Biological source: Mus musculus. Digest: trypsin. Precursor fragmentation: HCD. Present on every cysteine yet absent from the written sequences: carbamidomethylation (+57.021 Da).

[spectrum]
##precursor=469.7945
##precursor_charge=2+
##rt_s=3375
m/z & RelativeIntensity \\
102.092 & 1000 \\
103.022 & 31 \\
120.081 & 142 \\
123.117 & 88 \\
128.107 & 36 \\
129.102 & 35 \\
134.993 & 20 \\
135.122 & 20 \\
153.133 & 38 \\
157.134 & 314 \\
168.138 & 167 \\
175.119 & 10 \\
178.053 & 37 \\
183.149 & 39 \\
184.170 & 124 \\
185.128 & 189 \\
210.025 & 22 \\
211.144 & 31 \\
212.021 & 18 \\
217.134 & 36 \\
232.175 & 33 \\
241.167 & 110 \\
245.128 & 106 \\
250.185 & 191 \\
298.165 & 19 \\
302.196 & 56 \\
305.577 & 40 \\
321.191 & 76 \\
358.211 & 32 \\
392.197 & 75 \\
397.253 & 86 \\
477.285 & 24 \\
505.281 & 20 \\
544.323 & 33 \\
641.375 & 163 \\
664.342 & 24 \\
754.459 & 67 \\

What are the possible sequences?
AILPFFPK(+6.02) (99%)

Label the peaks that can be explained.
153.133	y1
250.185	y2
397.253	y3
544.323	y4
641.375	y5
321.191	y5^2
754.459	y6
185.128	b2
135.122	y1-18
232.175	y2-18
157.134	a2
358.211	internal-LPF
392.197	internal-PFF
505.281	internal-LPFF
120.081	imm(F)

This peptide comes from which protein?
Angiotensin-converting enzyme (Ace, P09470), residues 802 to 809.

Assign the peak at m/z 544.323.
The m/z 544.323 peak is y4, meaning the last 4 residues (FFPK), charge 1+.

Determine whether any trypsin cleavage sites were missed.
No, none.